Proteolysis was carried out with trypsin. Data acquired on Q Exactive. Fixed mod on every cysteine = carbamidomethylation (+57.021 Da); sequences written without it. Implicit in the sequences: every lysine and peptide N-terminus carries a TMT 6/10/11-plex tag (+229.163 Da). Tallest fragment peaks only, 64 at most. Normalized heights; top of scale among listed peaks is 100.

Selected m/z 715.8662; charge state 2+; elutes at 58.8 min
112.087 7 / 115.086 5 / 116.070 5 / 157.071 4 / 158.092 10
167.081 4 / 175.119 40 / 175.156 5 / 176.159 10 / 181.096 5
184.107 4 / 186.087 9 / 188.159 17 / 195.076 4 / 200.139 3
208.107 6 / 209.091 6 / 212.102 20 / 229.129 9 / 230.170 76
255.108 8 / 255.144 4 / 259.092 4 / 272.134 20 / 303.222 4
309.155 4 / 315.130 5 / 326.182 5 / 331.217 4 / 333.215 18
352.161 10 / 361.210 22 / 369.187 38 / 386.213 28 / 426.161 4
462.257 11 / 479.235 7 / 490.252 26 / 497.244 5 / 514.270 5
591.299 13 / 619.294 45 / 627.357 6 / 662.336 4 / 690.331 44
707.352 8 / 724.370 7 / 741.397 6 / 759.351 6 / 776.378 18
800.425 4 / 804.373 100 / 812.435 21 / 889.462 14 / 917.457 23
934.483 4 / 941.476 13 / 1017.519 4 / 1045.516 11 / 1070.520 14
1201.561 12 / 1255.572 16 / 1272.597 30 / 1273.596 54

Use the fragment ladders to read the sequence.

Precursor record: m/z 715.8662 | charge 2+ | neutral mass 1429.718 Da.

Reading the y ions from the C-terminus, with water plus a proton (19.018) as the start:
y1 175.119: +156.101 = R
y3 386.213: +211.094 = a gap (could be N + P, in either order)
y4 514.270: +128.057 = Q
y5 627.357: +113.087 = L/I
y6 741.397: +114.040 = N
y7 812.435: +71.038 = A
y8 941.476: +129.041 = E
y9 1070.520: +129.044 = E
Going from the last y ion to the whole peptide (MH+): 360.21 = M with the terminal +229.16

b series (read from the N-terminus; start 1.007, a proton):
b1 361.210: +360.203 = M with the terminal +229.16
b2 490.252: +129.042 = E
b3 619.294: +129.042 = E
b4 690.331: +71.037 = A
b5 804.373: +114.042 = N
b6 917.457: +113.084 = L/I
b7 1045.516: +128.059 = Q
MH+ - H2O - last b ion: 367.20 = an unread stretch

Putting the steps together: MEEANLQ[gap 211.094]R. This is not a full sequence. L is written for L/I.

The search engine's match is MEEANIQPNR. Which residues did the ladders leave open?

211.094: PN, 211.096 by calculation
Peptide mass: 1429.719 Da (calculated).

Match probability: 0.99
Ions assigned: imm. R-NH3 = 112.087; y_1-NH3 = 158.092; y_1 = 175.119; PN-CO internal = 184.107; AN internal = 186.087; PN internal = 212.102; cleaved tag = 230.170; EE internal = 259.092; y_2-NH3 = 272.134; EAN internal = 315.130; a_1 = 333.215; b_1 = 361.210; y_3-NH3 = 369.187; y_3 = 386.213; a_2 = 462.257; b_2 = 490.252; y_4-NH3 = 497.244; y_4 = 514.270; a_3 = 591.299; b_3 = 619.294; y_5 = 627.357; a_4 = 662.336; b_4 = 690.331; p-NH3++ = 707.352; y_6-NH3 = 724.370; y_6 = 741.397; a_5 = 776.378; b_5 = 804.373; y_7 = 812.435; a_6 = 889.462; b_6 = 917.457; y_8 = 941.476; a_7 = 1017.519; b_7 = 1045.516; y_9 = 1070.520